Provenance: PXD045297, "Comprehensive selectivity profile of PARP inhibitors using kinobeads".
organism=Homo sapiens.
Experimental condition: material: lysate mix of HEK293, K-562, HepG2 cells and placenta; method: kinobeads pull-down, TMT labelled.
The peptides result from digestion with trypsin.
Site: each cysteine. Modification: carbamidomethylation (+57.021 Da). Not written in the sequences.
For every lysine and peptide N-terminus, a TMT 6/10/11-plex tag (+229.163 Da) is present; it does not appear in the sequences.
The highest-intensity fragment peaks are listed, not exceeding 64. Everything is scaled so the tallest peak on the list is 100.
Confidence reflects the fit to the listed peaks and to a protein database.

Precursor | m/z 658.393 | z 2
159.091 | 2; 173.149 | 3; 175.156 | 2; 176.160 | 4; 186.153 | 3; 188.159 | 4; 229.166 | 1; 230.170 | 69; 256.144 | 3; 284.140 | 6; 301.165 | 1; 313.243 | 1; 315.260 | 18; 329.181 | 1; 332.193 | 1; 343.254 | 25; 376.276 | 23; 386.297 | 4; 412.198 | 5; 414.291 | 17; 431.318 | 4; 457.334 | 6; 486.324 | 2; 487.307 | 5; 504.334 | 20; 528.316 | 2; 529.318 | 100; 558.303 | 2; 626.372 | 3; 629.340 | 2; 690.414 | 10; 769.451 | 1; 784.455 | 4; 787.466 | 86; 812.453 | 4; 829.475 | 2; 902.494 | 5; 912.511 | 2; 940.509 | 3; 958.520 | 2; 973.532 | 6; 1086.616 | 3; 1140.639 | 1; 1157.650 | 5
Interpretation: LADPWQK (99%)
Molecular formula: C56[13C]8H100N12[15N]2O15
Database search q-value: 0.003
Protein match: Ribosomal protein S6 kinase alpha-3 (RPS6KA3, P51812)
Residues: 6-12
Observed mass: 1314.771 Da
Residues the ladder does not order: none
Marked peaks: {"W immonium": 159.091, "intact tag": 230.170, "int PW-CO": 256.144, "int PW": 284.140, "a1": 315.260, "b1": 343.254, "y1": 376.276, "a2": 386.297, "int PWQ": 412.198, "b2": 414.291, "y2-H2O": 486.324, "y2-NH3": 487.307, "y2": 504.334, "b3": 529.318, "b4": 626.372, "y3": 690.414, "y4-H2O": 769.451, "a5": 784.455, "y4": 787.466, "b5": 812.453, "y5": 902.494, "a6": 912.511, "b6": 940.509, "y6": 973.532}